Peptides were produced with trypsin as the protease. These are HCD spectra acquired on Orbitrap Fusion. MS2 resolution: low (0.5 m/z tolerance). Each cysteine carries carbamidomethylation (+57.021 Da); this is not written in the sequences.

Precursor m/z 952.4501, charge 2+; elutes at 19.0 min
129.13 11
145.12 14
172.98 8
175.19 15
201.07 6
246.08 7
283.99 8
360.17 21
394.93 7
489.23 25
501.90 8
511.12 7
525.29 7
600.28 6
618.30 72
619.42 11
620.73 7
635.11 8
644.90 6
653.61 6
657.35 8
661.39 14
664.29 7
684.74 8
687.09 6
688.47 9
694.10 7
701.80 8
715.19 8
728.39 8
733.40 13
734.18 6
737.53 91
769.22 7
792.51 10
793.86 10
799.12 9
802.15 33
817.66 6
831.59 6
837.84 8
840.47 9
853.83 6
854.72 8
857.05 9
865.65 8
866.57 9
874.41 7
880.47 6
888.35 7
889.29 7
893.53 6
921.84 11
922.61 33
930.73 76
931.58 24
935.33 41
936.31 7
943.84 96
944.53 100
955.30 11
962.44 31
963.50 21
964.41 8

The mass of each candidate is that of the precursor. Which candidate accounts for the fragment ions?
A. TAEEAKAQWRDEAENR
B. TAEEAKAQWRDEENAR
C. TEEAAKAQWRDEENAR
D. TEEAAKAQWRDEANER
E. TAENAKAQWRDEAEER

TAEEAKAQWRDEENAR, option B. Matches among the b and y ions: 12 for A, 14 for B, 12 for C, 11 for D and 6 for E.

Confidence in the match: 99%
Peak annotations: 145.12 (a2), 172.98 (b2), 175.19 (y1), 246.08 (y2), 360.17 (y3), 489.23 (y4), 600.28 (y5-H2O), 618.30 (y5), 619.42 (y5 isotope), 733.40 (y6), 737.53 (y12++), 802.15 (y13++), 866.57 (y14++), 889.29 (y7), 943.84 (precursor-H2O++)